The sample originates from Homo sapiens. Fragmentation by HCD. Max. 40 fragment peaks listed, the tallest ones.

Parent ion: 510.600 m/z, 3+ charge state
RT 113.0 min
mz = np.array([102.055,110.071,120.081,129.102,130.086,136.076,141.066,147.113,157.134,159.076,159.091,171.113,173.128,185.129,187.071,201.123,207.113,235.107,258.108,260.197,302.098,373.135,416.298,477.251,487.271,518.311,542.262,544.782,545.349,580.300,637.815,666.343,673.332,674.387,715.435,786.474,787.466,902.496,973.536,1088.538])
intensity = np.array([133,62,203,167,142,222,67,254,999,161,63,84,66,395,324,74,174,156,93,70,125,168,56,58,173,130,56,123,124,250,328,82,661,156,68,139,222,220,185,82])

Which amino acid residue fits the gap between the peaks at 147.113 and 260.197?
gap=113.084; residue=leucine or isoleucine (L/I); residue mass=113.084

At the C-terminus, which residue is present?
K = lysine.

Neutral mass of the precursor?
The neutral mass is 1528.778 Da, from (m/z − 1.00728) × 3.

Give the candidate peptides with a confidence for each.
ALADADADLEERLK
Match confidence: 99%

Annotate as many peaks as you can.
102.055 is Imm-E, 129.102 is y1-H2O, 130.086 is y1-NH3, 147.113 is y1, 157.134 is a2, 159.076 is internal-AD-CO, 185.129 is b2, 187.071 is internal-AD, 258.108 is internal-ADA, 260.197 is y2, 302.098 is internal-DAD, 373.135 is internal-ADAD, 416.298 is y3, 487.271 is y8(2+), 544.782 is y9(2+), 580.300 is y10(2+), 637.815 is y11(2+), 673.332 is y12(2+), 674.387 is y5, 787.466 is y6, 902.496 is y7, 973.536 is y8

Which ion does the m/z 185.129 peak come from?
m/z 185.129: b2, the first 2 residues (AL), charge 1+.

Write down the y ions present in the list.
y1, y2, y3, y5, y6, y7, y8, y9, y10, y11 and y12.

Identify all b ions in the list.
b2.

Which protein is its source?
Charged multivesicular body protein 2a (CHMP2A, O43633), residues 204 to 217.